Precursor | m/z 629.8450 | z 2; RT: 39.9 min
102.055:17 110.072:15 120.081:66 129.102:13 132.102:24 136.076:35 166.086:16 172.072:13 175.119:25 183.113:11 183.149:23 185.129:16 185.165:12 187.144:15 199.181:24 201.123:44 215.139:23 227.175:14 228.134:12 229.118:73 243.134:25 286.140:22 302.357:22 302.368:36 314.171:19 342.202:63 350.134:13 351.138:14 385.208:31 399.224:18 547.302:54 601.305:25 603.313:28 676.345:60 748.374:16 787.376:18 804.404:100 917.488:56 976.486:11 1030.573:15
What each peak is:
175.119,y1 +R
547.302,y5
676.345,y6 +E
804.404,y7 +Q
917.488,y8 +L
1030.573,y9 +L
229.118,b2 +LD
342.202,b3 +L
787.376,y7-NH3
201.123,a2
185.129,int LA
199.181,int LL-CO
227.175,int LL
102.055,E immonium
Call: LDLLQEGMLAR, probability 99%
Molecular formula: C54H95N15O17S | Calculated mass: 1257.6751 Da | Precursor error: +0.3 ppm | Backbone bonds with an ion: 6 of 10 | Neutral mass: 1257.675 Da | Order not shown by the fragments: L1-D2, G7-A10

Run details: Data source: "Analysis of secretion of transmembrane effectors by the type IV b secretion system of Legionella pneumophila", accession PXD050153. The sample was prepared from Legionella pneumophila. The digesting enzyme was trypsin. Instrument = Q Exactive; fragmentation = HCD.